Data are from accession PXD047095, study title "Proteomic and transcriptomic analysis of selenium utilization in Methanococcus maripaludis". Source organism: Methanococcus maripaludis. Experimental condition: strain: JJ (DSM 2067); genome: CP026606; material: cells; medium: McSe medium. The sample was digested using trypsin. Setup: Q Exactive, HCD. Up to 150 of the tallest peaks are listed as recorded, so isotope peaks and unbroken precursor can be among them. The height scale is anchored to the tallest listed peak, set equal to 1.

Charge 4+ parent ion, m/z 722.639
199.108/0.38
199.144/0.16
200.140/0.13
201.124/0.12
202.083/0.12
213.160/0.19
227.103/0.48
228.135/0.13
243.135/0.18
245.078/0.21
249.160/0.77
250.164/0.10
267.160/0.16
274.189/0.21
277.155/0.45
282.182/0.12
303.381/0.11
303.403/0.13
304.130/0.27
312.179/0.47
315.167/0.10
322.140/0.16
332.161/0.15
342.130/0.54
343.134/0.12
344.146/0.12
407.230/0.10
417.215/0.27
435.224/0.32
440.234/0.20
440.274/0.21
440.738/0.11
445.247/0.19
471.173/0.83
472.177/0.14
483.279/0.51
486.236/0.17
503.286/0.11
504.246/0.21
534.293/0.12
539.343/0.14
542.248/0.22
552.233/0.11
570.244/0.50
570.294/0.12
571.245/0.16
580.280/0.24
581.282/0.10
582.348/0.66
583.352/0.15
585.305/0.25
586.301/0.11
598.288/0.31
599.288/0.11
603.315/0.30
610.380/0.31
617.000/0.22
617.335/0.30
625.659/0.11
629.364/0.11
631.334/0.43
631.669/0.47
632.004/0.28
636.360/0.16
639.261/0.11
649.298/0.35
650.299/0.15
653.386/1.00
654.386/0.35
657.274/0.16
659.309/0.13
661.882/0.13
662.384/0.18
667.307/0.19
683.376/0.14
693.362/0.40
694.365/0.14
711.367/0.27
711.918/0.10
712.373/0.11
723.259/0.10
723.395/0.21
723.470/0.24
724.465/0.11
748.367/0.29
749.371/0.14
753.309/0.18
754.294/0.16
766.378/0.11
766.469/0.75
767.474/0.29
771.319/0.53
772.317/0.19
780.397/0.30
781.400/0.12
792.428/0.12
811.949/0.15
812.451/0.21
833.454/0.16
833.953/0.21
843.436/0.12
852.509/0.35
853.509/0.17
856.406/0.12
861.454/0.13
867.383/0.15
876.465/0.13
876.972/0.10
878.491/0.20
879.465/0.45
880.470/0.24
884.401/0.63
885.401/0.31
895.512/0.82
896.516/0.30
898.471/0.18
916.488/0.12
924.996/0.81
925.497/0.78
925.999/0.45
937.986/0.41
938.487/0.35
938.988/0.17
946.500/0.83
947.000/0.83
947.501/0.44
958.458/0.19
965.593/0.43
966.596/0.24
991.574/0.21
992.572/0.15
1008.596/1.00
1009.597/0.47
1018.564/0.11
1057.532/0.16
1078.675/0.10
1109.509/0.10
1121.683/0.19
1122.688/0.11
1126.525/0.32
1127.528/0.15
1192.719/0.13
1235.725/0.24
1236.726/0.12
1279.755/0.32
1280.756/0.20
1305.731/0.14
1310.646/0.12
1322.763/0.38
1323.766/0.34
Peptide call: YLGTYLVSVPEDEVSNILEIAVK(+43.01)HR
Confidence: 0.90
Explained intensity: 58% | Cleavages seen: 16 of 24 | Order taken from the database: Y1-L2, G3-T4, V7-V9, P10-E11, D12-V14, H24-R25
Ion assignments: y2 +HR = 312.179 | y3 +K(+43.01) = 483.279 | y4 +V = 582.348 | y5 +A = 653.386 | y6 +I = 766.469 | y7 +E = 895.512 | y8 +L = 1008.596 | y9 +I = 1121.683 | y10 +N = 1235.725 | y11 +S = 1322.763 | y11²⁺ = 661.882 | y14²⁺ +DEV = 833.454 | y16²⁺ +PE = 946.500 | y16³⁺ = 631.334 | b2 +YL = 277.155 | b4 +GT = 435.224 | b5 +Y = 598.288 | b6 +L = 711.367 | y5-NH3 = 636.360 | y7-NH3 = 878.491 | y8-NH3 = 991.574 | y11-NH3 = 1305.731 | y16-NH3²⁺ = 937.986 | b4-H2O = 417.215 | b5-H2O = 580.280 | b7-H2O = 792.428 | b8-H2O = 879.465 | a2 = 249.160 | a4 = 407.230 | a5 = 570.294 | a6 = 683.376 | int PE-CO = 199.108 | int NI-CO = 200.140 | int SN = 202.083 | int LV = 213.160 | int PE = 227.103 | int NI = 228.135 | int LE = 243.135 | int ED = 245.078 | int GTY-H2O = 304.130 | int SNI = 315.167 | int GTY = 322.140 | int PED = 342.130 | int DEV = 344.146 | int PEDE = 471.173 | int PEDEV = 570.244 | int PEDEVS = 657.274 | a2 isotope = 250.164 | int PED isotope = 343.134 | int PEDE isotope = 472.177 | int PEDEV isotope = 571.245 | b5-H2O isotope = 581.282 | y4 isotope = 583.352 | b5 isotope = 599.288 | y16³⁺ isotope = 631.669 | y16³⁺ 2nd isotope = 632.004 | y5 isotope = 654.386 | y11²⁺ isotope = 662.384 | b6 isotope = 712.373 | y6 isotope = 767.474 | y14²⁺ isotope = 833.953 | b8-H2O isotope = 880.470 | y7 isotope = 896.516 | y16-NH3²⁺ isotope = 938.487 | y16-NH3²⁺ 2nd isotope = 938.988 | y16²⁺ isotope = 947.000 | y16²⁺ 2nd isotope = 947.501 | y8-NH3 isotope = 992.572 | y8 isotope = 1009.597 | y9 isotope = 1122.688 | y10 isotope = 1236.726 | y11 isotope = 1323.766